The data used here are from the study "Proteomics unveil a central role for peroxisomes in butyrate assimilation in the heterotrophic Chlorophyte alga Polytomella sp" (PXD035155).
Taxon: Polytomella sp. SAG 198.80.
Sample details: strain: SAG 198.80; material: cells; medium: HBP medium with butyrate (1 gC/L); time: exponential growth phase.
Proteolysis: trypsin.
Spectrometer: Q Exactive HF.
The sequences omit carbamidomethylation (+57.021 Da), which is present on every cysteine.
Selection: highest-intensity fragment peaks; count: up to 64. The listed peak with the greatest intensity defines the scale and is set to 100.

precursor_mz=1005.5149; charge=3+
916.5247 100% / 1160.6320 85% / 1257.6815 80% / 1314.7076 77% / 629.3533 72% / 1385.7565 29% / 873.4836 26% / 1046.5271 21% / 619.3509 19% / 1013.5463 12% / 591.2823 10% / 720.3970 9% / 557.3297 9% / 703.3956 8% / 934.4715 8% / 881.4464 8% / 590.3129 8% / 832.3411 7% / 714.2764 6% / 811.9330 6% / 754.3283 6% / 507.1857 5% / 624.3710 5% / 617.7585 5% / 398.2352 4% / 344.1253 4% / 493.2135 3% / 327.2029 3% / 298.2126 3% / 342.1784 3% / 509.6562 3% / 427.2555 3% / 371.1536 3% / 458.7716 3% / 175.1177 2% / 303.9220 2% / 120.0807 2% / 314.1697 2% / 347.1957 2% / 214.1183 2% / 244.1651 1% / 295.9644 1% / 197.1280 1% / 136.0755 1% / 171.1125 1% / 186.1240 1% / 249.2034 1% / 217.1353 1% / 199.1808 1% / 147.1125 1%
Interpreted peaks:
y1 175.12
y5 619.35
y6 720.40
y8 916.52
y8(2+) 458.77
y10 1160.63
y11 1257.68
y11(2+) 629.35
y12 1314.71
y13 1385.76
b3 298.21
b6 703.40
b9 1046.53
a2 199.18
internal VN-CO 186.12
internal PV 197.13
internal VN 214.12
internal ALE 314.17
internal PPF 342.18
internal PMD 344.13
internal DPSA 371.15
internal LALE 427.26
internal YPMD 507.19
F immonium 120.08
Y immonium 136.08
ID: LLALEYPMDPSADVNAGPPFPVTPALYR [90%]
Modified residues: none
Molecular formula: C140H212N32O40S
Share of listed intensity explained: 79%
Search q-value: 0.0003
Neutral mass: 3013.523 Da